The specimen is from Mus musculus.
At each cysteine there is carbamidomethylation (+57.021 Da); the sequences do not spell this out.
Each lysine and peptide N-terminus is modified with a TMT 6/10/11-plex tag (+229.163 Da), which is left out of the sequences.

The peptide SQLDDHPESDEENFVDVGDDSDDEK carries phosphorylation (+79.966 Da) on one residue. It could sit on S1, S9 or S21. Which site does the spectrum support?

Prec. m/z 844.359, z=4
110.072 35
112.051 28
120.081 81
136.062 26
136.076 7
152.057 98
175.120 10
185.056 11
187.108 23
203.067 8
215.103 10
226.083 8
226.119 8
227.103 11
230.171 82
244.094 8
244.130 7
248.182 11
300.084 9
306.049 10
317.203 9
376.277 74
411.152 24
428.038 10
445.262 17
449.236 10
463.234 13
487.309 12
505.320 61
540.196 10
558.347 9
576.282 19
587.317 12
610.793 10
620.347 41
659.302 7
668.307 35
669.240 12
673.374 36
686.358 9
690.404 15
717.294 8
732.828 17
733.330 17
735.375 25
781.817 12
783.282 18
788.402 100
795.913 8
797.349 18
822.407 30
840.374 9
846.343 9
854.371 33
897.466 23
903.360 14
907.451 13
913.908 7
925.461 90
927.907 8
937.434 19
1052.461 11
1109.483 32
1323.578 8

S9 is the site: SQLDDHPES[Phospho]DEENFVDVGDDSDDEK. A fit to b4 at 673.374, b5 at 788.402 and b6 at 925.461 is obtained with S9 and not with S1. y5 at 822.407, y6 at 937.434 and y8 at 1109.483: consistent with S9, not with S21.

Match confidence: 0.99
Marked peaks: 376.28 y1, 505.32 y2, 620.35 y3, 735.38 y4, 822.41 y5, 937.43 y6, 1052.46 y7, 1109.48 y8, 1323.58 y10, 317.20 b1, 445.26 b2, 558.35 b3, 673.37 b4, 788.40 b5, 925.46 b6, 463.23 b6 2+, 576.28 b8 2+, 717.29 b10 2+, 781.82 b11 2+, 846.34 b12 2+, 903.36 b13 2+, 487.31 y2-H2O, 907.45 b6-H2O, 610.79 b9-H3PO4 2+, 668.31 b10-H3PO4 2+, 732.83 b11-H3PO4 2+, 797.35 b12-H3PO4 2+, 854.37 b13-H3PO4 2+, 927.91 b14-H3PO4 2+, 897.47 a6, 185.06 internal-DS-H2O, 187.11 internal-VD-CO, 203.07 internal-DS, 215.10 internal-VD, 226.08 internal-EN-H2O, 227.10 internal-PE, 244.09 internal-EN, 110.07 Imm-H, 120.08 Imm-F, 230.17 tag ion, 733.33 b11-H3PO4 2+ isotope